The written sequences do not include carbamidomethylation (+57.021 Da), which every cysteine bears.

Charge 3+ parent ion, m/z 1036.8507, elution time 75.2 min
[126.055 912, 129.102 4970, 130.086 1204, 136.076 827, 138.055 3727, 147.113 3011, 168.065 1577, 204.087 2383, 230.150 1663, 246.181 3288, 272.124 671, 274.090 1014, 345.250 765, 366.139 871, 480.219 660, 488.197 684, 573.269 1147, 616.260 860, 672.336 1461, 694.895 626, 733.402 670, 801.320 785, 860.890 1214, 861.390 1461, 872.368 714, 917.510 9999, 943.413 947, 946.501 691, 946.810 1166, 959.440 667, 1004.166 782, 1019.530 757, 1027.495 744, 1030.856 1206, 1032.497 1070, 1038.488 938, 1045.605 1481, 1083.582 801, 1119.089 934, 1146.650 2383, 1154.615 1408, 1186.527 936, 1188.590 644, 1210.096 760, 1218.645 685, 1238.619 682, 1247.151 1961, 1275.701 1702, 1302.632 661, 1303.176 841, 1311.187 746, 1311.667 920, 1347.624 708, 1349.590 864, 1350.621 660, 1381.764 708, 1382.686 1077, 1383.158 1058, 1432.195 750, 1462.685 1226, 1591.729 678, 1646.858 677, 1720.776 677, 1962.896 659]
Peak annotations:
| m/z | ion |
|---|---|
| 917.51 | y8+ |
| 129.10 | a2+ |
| 246.18 | y2+ |
| 147.11 | y1+ |
| 1146.65 | y10+ |
| 1247.15 | y22++ |
| 1275.70 | y11+ |
| 230.15 | internal TK |
| 1045.61 | y9+ |
| 672.34 | internal PEFQAV |
| 861.39 | b16++ iso1 |
| 1154.62 | y20++ |
| 1462.69 | b14+ |
| 860.89 | b16++ |
| 1030.86 | precursor-H2O+++ |
| 130.09 | y1-NH3+ |
| 573.27 | internal PEFQA |
| 943.41 | b10+ |
| 1186.53 | b12+ |
| 1119.09 | y19++ |
| 1349.59 | b13+ |
| 616.26 | b6+ |
| 136.08 | imm(Y) |
| 1083.58 | y18++ |
| 345.25 | y3+ |
| 1019.53 | y17++ |
| 1432.20 | b26++ |
| 1311.19 | y23++ |
| 872.37 | b9+ |
| 1218.65 | y21++ |
| 488.20 | b5+ |
| 1238.62 | y22-NH3++ |
| 1591.73 | b15+ |
| 1720.78 | b16+ |
| 1646.86 | y14+ |
| 272.12 | b3+ |
| 1962.90 | b18+ |
| 694.90 | y12++ |
Match: VGDSEQGQAAKDYIEELQ(deam)TKPEFQAVVK
Assignment confidence: 99%
Modifications: deamidation on Q18
Elemental formula: C136H214N34O49
Calculated mass: 3107.5299 Da
Intensity explained: 68%
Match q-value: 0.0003
Measured neutral mass: 3107.530 Da

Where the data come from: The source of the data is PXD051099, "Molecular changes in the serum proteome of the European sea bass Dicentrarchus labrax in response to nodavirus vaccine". organism=Dicentrarchus labrax. Experimental condition: material: blood serum. Proteins were cut into peptides with trypsin. Instrument of acquisition: Orbitrap Exploris 480.